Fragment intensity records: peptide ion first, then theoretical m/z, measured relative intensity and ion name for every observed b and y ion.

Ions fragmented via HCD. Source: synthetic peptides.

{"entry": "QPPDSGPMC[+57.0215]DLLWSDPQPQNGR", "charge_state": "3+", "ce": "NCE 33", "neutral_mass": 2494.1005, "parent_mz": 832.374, "data": {"175.1190": [88, "y1"],"226.1186": [44, "b2"],"232.1404": [23, "y2"],"571.2947": [46, "y5"],"699.3533": [15, "y6"],"763.3734": [18, "y13 2+"],"796.4060": [100, "y7"]}}

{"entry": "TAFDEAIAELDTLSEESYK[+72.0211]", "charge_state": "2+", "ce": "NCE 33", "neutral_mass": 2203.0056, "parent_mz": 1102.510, "data": {"173.0921": [35, "b2"],"320.1605": [8, "b3"],"435.1874": [26, "b4"],"564.2300": [11, "b5"],"635.2672": [40, "b6"],"727.3145": [22, "y5"],"748.3512": [10, "b7"],"814.3465": [63, "y6"],"819.3883": [4, "b8"],"927.4305": [17, "y7"],"948.4309": [4, "b9"],"1028.4783": [33, "y8"],"1143.5052": [47, "y9"],"1256.5892": [46, "y10"],"1385.6318": [52, "y11"],"1456.6689": [100, "y12"],"1569.7531": [32, "y13"],"1640.7902": [19, "y14"],"1769.8328": [3, "y15"],"1884.8596": [3, "y16"]}}

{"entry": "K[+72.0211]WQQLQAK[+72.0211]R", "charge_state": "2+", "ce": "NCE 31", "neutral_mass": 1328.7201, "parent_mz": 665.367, "data": {"175.1190": [54, "y1"],"344.2110": [3, "y5 2+"],"387.2027": [59, "b2"],"446.2722": [27, "y3"],"472.2696": [4, "y7 2+"],"515.2612": [20, "b3"],"565.3093": [1, "y8 2+"],"574.3307": [45, "y4"],"578.3115": [1, "b8 2+"],"643.3198": [7, "b4"],"687.4148": [46, "y5"],"756.4039": [3, "b5"],"815.4734": [53, "y6"],"884.4625": [3, "b6"],"943.5320": [100, "y7"],"1129.6113": [14, "y8"],"1155.6157": [1, "b8"]}}

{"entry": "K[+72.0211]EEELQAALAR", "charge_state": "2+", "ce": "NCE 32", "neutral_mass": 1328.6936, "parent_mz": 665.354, "data": {"175.1190": [20, "y1"],"246.1561": [17, "y2"],"315.1901": [1, "y6 2+"],"330.1660": [61, "b2"],"351.1712": [1, "b5 2+"],"359.2401": [15, "y3"],"371.7321": [1, "y7 2+"],"430.2773": [18, "y4"],"450.7191": [1, "b7 2+"],"459.2086": [29, "b3"],"501.3144": [39, "y5"],"542.7797": [1, "b9 2+"],"565.2960": [1, "y10 2+"],"588.2512": [14, "b4"],"629.3729": [52, "y6"],"701.3352": [5, "b5"],"742.4570": [37, "y7"],"829.3938": [1, "b6"],"871.4996": [34, "y8"],"900.4309": [1, "b7"],"971.4680": [1, "b8"],"1000.5422": [100, "y9"],"1129.5848": [28, "y10"],"1155.5892": [1, "b10"]}}